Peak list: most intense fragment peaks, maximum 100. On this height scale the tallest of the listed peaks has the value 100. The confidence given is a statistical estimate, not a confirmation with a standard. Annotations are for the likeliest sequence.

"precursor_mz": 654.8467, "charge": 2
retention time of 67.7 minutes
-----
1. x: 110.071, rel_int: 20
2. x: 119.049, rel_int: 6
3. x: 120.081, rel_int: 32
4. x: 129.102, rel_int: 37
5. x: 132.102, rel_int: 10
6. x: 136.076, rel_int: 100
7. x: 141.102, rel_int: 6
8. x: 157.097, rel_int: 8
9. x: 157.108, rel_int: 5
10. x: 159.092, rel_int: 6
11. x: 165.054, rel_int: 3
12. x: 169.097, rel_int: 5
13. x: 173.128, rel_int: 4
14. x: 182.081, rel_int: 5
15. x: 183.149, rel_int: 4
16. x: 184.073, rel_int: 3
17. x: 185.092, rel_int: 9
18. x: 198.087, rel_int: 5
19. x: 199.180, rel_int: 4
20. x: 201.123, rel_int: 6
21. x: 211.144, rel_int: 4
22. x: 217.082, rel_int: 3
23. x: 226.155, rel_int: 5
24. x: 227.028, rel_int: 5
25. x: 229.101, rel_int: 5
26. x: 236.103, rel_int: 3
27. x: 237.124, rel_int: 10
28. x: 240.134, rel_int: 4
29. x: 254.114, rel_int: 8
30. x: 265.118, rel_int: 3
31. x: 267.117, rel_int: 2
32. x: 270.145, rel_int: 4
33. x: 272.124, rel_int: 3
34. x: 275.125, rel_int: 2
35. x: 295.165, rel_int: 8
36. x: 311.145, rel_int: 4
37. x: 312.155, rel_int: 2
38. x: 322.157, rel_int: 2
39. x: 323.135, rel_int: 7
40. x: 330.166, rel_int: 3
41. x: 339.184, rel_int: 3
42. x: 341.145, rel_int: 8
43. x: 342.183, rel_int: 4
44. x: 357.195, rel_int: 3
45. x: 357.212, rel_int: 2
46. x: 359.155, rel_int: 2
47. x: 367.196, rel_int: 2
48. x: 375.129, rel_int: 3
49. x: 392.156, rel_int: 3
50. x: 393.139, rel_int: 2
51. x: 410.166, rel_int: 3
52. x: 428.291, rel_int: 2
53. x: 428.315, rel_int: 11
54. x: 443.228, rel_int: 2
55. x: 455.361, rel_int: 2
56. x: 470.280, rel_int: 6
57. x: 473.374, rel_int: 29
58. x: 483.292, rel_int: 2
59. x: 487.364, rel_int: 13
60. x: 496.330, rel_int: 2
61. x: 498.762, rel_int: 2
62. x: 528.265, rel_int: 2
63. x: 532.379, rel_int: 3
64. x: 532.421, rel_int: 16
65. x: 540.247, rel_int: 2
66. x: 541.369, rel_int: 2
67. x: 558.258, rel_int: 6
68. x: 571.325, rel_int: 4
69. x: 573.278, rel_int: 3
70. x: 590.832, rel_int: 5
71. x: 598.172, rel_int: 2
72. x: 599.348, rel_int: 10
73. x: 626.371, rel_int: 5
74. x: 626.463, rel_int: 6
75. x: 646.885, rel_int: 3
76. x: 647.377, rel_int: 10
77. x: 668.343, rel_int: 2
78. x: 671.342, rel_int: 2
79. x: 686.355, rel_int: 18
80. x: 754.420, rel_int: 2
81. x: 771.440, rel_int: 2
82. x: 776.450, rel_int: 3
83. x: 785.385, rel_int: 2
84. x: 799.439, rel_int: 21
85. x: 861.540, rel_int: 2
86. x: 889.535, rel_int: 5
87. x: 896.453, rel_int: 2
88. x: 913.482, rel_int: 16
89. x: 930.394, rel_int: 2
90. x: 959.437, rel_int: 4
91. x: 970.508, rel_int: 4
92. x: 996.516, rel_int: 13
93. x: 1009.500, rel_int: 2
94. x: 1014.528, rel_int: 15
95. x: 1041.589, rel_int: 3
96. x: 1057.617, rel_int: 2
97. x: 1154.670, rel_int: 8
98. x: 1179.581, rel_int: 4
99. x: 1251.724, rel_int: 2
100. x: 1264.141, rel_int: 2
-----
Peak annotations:
132.102 → y1
136.076 → imm(Y)
226.155 → b2
295.165 → y2
312.155 → LTD-18 internal
330.166 → LTD internal
339.184 → b3-18
342.183 → PML internal
357.195 → b3
470.280 → b4
498.762 → b9-18(2+)
558.258 → PMLTD internal
571.325 → b5
668.343 → b6-18
671.342 → PMLTDL internal
686.355 → b6
771.440 → a7
799.439 → b7
896.453 → b8-17
913.482 → b8
996.516 → b9-18
1014.528 → b9
Candidate: KPMLTDLNTYL (0.99)
Modified residues: none | Chemical formula: C59H97N13O18S | Error: -0.5 ppm | Backbone bonds with an ion: 9 of 10 | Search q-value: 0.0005 | Protein: PRKCA-binding protein (PICK1, Q9NRD5) | Taxon: Homo sapiens | Precursor neutral mass: 1307.679 Da | Order not fixed by the main ion series: K1-P2

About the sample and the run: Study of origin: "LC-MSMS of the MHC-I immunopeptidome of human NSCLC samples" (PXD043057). Organism(s): Homo sapiens. Proteogenomic study of the MHC class I immunopeptidome of primary non-small cell lung cancer tumors, using sample-specific RNA-seq databases to identify MHC I-associated peptides and classify them as mutated or unmutated tumor antigens. All runs are tumor samples from individual patients, some injected twice, with no treatment or control groups. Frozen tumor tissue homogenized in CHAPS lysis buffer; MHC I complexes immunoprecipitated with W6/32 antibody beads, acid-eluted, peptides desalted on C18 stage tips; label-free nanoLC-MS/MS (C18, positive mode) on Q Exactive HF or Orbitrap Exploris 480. Sample details: material: lung tumor tissue; clinical group: non-small cell lung carcinoma; extract: MHC class I immunoprecipitation (W6/32), eluted peptides. These are peptides measured without any protease digest.